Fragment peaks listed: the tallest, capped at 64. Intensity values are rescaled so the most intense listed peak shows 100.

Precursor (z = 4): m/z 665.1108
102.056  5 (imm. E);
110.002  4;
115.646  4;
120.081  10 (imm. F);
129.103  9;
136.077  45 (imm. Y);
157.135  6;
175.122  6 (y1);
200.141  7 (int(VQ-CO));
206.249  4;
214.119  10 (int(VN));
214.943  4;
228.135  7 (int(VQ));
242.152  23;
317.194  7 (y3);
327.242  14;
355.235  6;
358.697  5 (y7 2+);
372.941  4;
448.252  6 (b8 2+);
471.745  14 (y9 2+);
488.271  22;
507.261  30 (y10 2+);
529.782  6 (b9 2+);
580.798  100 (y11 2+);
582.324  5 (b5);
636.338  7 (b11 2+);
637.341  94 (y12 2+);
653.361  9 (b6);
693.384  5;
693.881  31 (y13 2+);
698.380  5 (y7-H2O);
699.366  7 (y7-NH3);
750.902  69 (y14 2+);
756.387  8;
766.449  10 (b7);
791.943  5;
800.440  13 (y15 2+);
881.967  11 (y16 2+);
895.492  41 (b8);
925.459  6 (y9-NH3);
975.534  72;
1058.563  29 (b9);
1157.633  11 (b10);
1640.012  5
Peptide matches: {"KVQPEAIEYVNLLFAPEAGRDAAR": "99%"}
Modifications: none; Theoretical neutral mass: 2656.3973 Da; Intensity explained: 76%; Bond coverage: 14 of 23; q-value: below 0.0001; Protein match: Acyl-CoA dehydrogenase (C3Y92_01775, A0A4P6HGH3); Location: 390-413; Precursor neutral mass: 2656.414 Da

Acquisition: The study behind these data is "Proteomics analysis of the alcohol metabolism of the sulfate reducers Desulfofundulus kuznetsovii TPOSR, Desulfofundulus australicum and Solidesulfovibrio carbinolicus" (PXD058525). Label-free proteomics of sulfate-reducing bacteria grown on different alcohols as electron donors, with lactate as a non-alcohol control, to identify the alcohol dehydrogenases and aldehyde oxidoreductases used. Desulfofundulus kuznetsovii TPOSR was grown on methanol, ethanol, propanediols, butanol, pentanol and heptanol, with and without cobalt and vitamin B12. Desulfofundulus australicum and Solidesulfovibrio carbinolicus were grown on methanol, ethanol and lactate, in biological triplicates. Proteins were subjected to digestion with trypsin. Fragment spectra were generated by HCD and measured on Orbitrap Exploris 480.